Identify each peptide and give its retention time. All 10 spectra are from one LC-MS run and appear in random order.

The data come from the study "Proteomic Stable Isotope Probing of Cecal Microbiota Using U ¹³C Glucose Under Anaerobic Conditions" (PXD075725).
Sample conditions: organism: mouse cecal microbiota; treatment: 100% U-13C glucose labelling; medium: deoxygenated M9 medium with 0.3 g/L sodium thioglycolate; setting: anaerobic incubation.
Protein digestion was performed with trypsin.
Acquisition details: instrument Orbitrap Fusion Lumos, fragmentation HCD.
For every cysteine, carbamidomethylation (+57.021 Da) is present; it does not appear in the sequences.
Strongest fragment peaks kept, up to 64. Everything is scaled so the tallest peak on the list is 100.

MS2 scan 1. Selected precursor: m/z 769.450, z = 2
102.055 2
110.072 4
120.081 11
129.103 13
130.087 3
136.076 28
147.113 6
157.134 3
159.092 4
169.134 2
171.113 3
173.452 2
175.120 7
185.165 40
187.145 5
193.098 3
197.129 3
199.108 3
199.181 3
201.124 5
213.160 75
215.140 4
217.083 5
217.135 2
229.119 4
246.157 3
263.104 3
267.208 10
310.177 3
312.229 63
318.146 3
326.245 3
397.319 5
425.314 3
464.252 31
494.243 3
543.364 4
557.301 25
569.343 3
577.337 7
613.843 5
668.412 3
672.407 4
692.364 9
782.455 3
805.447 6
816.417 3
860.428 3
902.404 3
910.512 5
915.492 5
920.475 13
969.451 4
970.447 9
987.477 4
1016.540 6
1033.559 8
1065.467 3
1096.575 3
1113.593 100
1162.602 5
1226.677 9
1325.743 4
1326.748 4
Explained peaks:
102.055 E immonium
169.134 int VP-CO
171.113 int PT-CO
175.120 y1
185.165 a2
197.129 int VP
199.108 int PT
213.160 b2
246.157 y2
326.245 b3
397.319 a4
425.314 b4
543.364 y5
557.301 y10 2+
672.407 y6
915.492 y8
1016.540 y9
1096.575 y10-NH3
1113.593 y10
1325.743 y12
1326.748 y12 iso1
Ranked matches:
1. VLLVPTNEELAIAR | 0.99
Another precursor seems to contribute: RVEALVNAGVDAVVIDTAHGHSANVVNTLK/4 at m/z 768.17, with y1 147.113, b5 569.343, b6 668.412, b7 782.455, b9 910.512
tR = 58.9 min

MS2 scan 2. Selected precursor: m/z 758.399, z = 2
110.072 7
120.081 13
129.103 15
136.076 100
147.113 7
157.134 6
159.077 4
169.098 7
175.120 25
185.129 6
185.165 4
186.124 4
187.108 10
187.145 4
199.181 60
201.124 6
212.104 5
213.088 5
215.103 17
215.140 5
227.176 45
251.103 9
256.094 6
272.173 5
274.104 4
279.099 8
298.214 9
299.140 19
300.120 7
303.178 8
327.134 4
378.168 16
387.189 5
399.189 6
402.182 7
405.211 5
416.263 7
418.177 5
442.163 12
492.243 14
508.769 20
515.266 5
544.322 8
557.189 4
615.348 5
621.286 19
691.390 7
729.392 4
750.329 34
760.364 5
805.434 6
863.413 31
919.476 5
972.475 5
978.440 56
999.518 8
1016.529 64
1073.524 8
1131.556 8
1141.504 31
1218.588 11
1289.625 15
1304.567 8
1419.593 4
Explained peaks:
120.081 F immonium
175.120 y1
199.181 a2
227.176 b2
256.094 int ASD-H2O
274.104 int ASD
298.214 b3
300.120 int SDP
303.178 y2
387.189 int LASD
416.263 y3
508.769 y8 2+
544.322 y4
691.390 y5
805.434 y6
919.476 y7
972.475 b9
1016.529 y8
1131.556 y9
1218.588 y10
1289.625 y11
Ranked matches:
1. LLASDPNNFQLQR | 0.99
tR = 38.8 min

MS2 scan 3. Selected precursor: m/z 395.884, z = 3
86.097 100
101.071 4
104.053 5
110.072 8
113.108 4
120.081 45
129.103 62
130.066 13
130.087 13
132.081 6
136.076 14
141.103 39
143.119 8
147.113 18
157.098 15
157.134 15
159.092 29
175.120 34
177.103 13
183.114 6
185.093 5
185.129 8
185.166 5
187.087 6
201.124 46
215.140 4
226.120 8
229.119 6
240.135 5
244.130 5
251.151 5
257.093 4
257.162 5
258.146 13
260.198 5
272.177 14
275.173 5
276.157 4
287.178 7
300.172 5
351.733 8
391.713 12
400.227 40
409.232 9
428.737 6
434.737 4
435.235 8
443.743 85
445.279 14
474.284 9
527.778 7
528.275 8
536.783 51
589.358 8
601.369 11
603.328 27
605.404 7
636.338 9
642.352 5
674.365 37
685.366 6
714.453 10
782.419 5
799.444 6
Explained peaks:
86.097 L/I immonium
157.098 int SP-CO
159.092 W immonium
175.120 y1
185.093 int SP
272.177 a2
287.178 y4 2+
300.172 b2
391.713 y6-NH3 2+
400.227 y6 2+
434.737 y7-H2O 2+
443.743 y7 2+
527.778 y8-H2O 2+
528.275 y8-NH3 2+
536.783 y8 2+
685.366 y5-NH3
782.419 y6-NH3
799.444 y6
Ranked matches:
1. IWSPEELRR | 0.99
Another precursor seems to contribute: DLDKLGVGLQK/3 at m/z 395.90, with y1 147.113, b2 229.119, y2 275.173, y4 445.279, y6 601.369, b6 642.352, y7 714.453
tR = 29.9 min

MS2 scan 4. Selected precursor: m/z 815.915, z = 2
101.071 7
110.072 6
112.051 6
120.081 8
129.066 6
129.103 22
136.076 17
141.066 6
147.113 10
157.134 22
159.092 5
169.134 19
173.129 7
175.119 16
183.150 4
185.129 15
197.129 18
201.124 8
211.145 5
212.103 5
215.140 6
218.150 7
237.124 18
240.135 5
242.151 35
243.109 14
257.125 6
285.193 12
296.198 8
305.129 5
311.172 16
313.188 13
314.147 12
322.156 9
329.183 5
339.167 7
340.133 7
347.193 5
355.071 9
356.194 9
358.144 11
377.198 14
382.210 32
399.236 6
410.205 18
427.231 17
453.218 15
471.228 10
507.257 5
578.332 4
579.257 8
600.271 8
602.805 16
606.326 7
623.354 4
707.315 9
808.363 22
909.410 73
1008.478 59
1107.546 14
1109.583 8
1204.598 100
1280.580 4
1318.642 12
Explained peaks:
101.071 Q immonium
129.066 int GA
157.134 a2
169.134 int PV-CO
173.129 int VT-CO
175.119 y1
185.129 b2
197.129 int PV
201.124 int VT
212.103 int NP
242.151 b3
243.109 int GAN
285.193 a4
296.198 int PVV
311.172 int NPV
313.188 b4
356.194 int LGAN
377.198 y3
382.210 int ANPV
399.236 a5
410.205 b5-NH3
427.231 b5
507.257 b6-NH3
579.257 y5
602.805 y11 2+
606.326 b7-NH3
623.354 b7
707.315 y6
808.363 y7
909.410 y8
1008.478 y9
1107.546 y10
1204.598 y11
1318.642 y12
Ranked matches:
1. ALGANPVVTTQSDMAR | 0.99
tR = 30.1 min

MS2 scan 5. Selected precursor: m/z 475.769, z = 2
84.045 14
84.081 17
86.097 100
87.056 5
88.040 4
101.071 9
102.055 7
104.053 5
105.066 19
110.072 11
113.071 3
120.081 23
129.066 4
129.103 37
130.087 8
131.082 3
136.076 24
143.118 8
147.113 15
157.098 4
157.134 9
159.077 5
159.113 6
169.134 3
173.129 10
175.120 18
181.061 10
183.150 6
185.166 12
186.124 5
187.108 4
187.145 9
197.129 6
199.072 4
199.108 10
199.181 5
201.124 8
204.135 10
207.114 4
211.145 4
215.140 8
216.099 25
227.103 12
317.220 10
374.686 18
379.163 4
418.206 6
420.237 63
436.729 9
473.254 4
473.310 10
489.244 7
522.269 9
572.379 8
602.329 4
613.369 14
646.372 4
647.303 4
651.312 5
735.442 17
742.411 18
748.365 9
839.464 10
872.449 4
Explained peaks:
84.045 Q-NH3 immonium
84.081 K-NH3 immonium
86.097 L/I immonium
101.071 Q immonium
129.103 y1-H2O
130.087 y1-NH3
136.076 Y immonium
147.113 y1
186.124 y2-H2O
187.108 y2-NH3
199.072 b2-NH3
204.135 y2
216.099 b2
317.220 y3
379.163 b3
473.310 y5
572.379 y6
735.442 y7
Ranked matches:
1. SQYVGVIGK | 0.99
tR = 17.9 min

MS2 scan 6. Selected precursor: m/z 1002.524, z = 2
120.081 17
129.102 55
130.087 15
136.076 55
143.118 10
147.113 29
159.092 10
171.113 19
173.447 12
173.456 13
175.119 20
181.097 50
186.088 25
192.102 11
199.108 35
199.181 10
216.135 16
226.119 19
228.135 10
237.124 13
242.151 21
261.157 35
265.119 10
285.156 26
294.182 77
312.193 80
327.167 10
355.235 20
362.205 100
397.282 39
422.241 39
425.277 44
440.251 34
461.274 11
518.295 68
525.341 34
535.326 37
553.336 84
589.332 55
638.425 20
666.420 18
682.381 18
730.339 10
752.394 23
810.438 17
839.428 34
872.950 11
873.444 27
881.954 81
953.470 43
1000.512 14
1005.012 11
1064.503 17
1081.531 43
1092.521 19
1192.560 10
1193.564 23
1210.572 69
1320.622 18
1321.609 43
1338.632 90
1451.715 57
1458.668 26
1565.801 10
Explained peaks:
129.102 y1-H2O
130.087 y1-NH3
136.076 Y immonium
143.118 int GI-CO
147.113 y1
171.113 int GI
181.097 int PT-H2O
199.108 int PT
228.135 int AGV
242.151 b3
261.157 y2
294.182 int IPT-H2O
312.193 int IPT
355.235 int LIQ
362.205 y3
422.241 b5-H2O
425.277 int IPTL
440.251 b5
461.274 y4
518.295 y5
525.341 a6
535.326 b6-H2O
553.336 b6
589.332 y6
638.425 a7
666.420 b7
682.381 int PTLIQE
752.394 y7
839.428 y8
872.950 y16-H2O 2+
873.444 y16-NH3 2+
881.954 y16 2+
953.470 y9
1064.503 y10-NH3
1081.531 y10
1192.560 y11-H2O
1210.572 y11
1320.622 y12-H2O
1321.609 y12-NH3
1338.632 y12
1451.715 y13
Ranked matches:
1. AGIPTLIQEQNSYAGVTNK | 0.99
tR = 51.0 min

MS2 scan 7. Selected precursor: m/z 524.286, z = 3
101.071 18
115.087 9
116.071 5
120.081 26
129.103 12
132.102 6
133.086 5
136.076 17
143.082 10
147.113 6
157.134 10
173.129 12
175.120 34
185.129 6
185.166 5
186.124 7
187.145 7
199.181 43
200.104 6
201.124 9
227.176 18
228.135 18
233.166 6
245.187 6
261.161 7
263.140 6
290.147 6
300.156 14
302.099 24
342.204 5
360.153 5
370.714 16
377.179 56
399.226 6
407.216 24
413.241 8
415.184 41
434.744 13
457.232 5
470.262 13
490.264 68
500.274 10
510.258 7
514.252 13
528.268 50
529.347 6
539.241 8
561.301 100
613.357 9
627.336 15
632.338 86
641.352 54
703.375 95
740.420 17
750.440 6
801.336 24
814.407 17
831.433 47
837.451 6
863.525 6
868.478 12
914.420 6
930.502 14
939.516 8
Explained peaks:
101.071 Q immonium
115.087 int AA-CO
143.082 int AA
157.134 int AL-CO
173.129 int LS-CO
175.120 y1
185.129 int AL
199.181 a2
200.104 int QA
201.124 int LS
227.176 b2
228.135 int VQ
290.147 y2
300.156 int DAL
302.099 int DDA
342.204 b3
360.153 y3-NH3
377.179 y3
399.226 int DALV
407.216 y8-H2O 2+
415.184 int LDDA
457.232 b4
490.264 y4
500.274 a5
510.258 b5-H2O
528.268 b5
561.301 y5
613.357 a6
632.338 y6
641.352 b6
703.375 y7
740.420 b7
814.407 y8-NH3
831.433 y8
868.478 b8
930.502 y9
939.516 b9
Ranked matches:
1. ILDDALVQAAALSDR | 0.99
tR = 62.5 min

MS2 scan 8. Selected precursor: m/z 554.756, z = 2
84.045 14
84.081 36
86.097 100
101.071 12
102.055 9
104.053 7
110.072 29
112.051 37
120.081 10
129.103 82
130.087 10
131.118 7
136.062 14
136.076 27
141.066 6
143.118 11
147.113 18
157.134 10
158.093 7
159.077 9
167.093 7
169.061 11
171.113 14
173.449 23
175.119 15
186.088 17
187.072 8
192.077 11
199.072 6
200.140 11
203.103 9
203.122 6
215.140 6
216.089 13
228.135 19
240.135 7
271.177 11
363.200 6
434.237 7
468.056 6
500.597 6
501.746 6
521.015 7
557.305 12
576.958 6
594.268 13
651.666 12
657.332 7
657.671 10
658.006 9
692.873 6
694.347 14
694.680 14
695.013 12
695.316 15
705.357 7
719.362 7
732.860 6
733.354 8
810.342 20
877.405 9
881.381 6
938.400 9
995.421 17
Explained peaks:
86.097 L/I immonium
143.118 a2
158.093 y1-NH3
171.113 b2
175.119 y1
186.088 int GGA
200.140 a3
228.135 b3
363.200 y3
434.237 y4
594.268 y5
695.316 y6
810.342 y7
881.381 y8
938.400 y9
995.421 y10
Ranked matches:
1. LGGADTCATSR | 0.99
tR = 10.2 min

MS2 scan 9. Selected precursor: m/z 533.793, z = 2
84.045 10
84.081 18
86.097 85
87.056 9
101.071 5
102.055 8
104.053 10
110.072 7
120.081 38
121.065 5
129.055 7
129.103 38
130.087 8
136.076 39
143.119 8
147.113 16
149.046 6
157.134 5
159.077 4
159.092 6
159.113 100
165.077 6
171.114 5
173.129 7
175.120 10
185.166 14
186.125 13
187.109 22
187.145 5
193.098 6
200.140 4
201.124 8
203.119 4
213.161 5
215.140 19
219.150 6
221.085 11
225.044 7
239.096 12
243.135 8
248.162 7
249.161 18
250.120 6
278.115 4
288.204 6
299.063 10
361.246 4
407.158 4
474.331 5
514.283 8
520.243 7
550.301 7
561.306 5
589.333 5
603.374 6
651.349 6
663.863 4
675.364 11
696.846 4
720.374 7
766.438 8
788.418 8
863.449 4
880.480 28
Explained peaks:
84.045 E-H2O immonium
84.081 K-NH3 immonium
86.097 L/I immonium
87.056 N immonium
102.055 E immonium
129.103 y1-H2O
130.087 y1-NH3
136.076 Y immonium
147.113 y1
159.113 a2
187.109 b2
187.145 int IT-CO
215.140 int IT
243.135 int EL
248.162 y2
250.120 int NY-CO
278.115 int NY
361.246 y3
407.158 int NYE
474.331 y4
520.243 int NYEL
603.374 y5
766.438 y6
863.449 y7-NH3
880.480 y7
Ranked matches:
1. SVNYELITK | 0.99
tR = 28.3 min

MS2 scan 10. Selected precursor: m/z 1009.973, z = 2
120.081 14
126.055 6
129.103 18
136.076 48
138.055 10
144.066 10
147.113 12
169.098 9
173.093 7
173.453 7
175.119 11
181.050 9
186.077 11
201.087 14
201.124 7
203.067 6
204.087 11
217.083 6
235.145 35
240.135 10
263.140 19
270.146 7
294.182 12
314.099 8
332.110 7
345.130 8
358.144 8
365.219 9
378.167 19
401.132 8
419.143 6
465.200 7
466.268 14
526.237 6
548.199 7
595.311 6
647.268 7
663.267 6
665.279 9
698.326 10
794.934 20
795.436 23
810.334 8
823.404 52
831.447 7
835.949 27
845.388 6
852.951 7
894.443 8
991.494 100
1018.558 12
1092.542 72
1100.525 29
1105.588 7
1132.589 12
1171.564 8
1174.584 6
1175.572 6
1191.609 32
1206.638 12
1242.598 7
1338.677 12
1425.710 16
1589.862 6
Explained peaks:
120.081 F immonium
129.103 y1-H2O
136.076 Y immonium
147.113 y1
169.098 int PA
173.093 int TA
201.124 int VT
203.067 int DS
217.083 int SE
235.145 a2
263.140 b2
270.146 int TPA
294.182 y2
314.099 int DSE-H2O
332.110 int DSE
358.144 int PME
365.219 y3
378.167 b3
419.143 int DSES
465.200 b4
466.268 y4
526.237 int PAPME
595.311 y5
663.267 b6-H2O
810.334 b7-H2O
823.404 y7
894.443 y8
991.494 y9
1092.542 y10
1174.584 y11-NH3
1191.609 y11
1338.677 y12
1425.710 y13
Ranked matches:
1. YVDSESFVTPAPMETAFK | 0.99
Another precursor seems to contribute: AILKDEYGIEPAAAAVAVAAPAAGGAAEAEEK/3 at m/z 1008.86, with y12 1100.525, b10 1132.589, y13 1171.564, y14 1242.598
tR = 62.5 min